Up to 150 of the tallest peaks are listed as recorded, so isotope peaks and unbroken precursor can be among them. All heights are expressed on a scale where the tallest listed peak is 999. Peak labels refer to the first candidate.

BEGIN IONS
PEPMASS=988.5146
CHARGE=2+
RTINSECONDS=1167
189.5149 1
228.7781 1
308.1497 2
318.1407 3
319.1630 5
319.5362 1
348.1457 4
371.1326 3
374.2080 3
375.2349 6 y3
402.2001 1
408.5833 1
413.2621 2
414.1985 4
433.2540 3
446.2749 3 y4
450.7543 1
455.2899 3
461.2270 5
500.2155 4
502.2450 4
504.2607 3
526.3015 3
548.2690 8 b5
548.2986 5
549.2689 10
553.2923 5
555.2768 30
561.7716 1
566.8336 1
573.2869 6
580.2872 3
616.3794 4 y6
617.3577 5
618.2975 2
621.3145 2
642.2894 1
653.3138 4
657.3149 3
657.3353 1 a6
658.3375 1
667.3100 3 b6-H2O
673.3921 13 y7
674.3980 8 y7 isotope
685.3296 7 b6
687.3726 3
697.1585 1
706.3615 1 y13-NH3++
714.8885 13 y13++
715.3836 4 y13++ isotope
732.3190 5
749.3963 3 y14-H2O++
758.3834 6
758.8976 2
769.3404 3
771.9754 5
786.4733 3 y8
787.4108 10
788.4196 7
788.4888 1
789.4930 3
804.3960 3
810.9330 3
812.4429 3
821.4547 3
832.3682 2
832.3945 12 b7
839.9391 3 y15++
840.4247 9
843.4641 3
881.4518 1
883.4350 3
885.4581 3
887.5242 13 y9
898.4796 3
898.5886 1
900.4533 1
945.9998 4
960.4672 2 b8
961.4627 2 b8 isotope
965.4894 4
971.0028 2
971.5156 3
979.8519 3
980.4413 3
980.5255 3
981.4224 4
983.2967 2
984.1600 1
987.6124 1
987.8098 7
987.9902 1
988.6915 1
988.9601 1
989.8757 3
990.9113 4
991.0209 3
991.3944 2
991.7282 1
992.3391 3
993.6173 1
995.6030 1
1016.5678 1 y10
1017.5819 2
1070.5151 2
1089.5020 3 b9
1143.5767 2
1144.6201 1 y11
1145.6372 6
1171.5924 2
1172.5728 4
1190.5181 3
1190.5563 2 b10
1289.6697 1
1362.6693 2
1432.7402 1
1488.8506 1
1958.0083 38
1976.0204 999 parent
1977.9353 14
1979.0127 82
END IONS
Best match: SPIYSHFQETLGGLATVR, about even
Neutral mass: 1975.015 Da

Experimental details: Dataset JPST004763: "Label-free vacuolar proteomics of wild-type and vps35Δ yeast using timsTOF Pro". Taxon: Saccharomyces cerevisiae. Vacuoles were isolated from wild-type and vps35 deletion Saccharomyces cerevisiae grown to stationary phase and analysed by label-free proteomics. The aim was to identify retromer cargoes that accumulate in vacuoles when the retromer subunit Vps35 is missing. Conditions of this sample: strain: BY4741; material: isolated vacuoles; genotype: vps35 deletion; time: stationary phase. Cleavage enzyme: trypsin. MS/MS acquired on timsTOF Pro.